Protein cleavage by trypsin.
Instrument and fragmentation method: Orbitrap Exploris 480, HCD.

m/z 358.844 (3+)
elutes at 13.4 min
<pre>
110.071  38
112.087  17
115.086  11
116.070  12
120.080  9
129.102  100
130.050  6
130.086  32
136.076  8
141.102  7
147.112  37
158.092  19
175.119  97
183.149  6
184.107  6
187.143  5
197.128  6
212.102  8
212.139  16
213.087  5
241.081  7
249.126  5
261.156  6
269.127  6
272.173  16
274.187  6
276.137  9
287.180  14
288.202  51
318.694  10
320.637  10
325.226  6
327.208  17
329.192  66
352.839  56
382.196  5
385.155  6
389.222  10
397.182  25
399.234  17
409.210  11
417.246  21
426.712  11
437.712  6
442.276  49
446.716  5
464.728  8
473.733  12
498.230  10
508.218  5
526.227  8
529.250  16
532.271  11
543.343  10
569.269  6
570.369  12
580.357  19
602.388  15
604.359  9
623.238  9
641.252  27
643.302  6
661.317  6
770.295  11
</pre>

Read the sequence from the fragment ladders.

Precursor m/z 358.844 at 3+ works out to 1073.510 Da neutral mass.

The y series is read from the C-terminus and starts from water plus a proton (19.018):
y1 175.119: +156.101 = R
y2 288.202: +113.083 = L/I
y3 417.246: +129.044 = E
y4 532.271: +115.025 = D
y5 661.317: +129.046 = E
Beyond the last y ion, up to the whole peptide (MH+): 413.20 = a gap that this step does not resolve

That gives [413.20 Da]EDELR; these steps do not settle the rest. I and L are not distinguished.

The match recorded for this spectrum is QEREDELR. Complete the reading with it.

QER weighs 413.202, for the gap of 413.20.
The peptide's calculated mass is 1073.510 Da.

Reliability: 0.99
Annotated peaks:
ion	m/z
y1	175.119
y2	288.202
y3	417.246
y4	532.271
y5	661.317
y6++	409.210
y7++	473.733
y1-NH3	158.092
y3-H2O	399.234
y5-H2O	643.302
y7-H2O++	464.728
b2-NH3	241.081
b3-NH3	397.182
b4-NH3	526.227
b5-NH3	641.252
b5-H2O++	320.637
b6-NH3	770.295
b6-H2O++	385.155
precursor-H2O+++	352.839
immonium R-NH3	112.087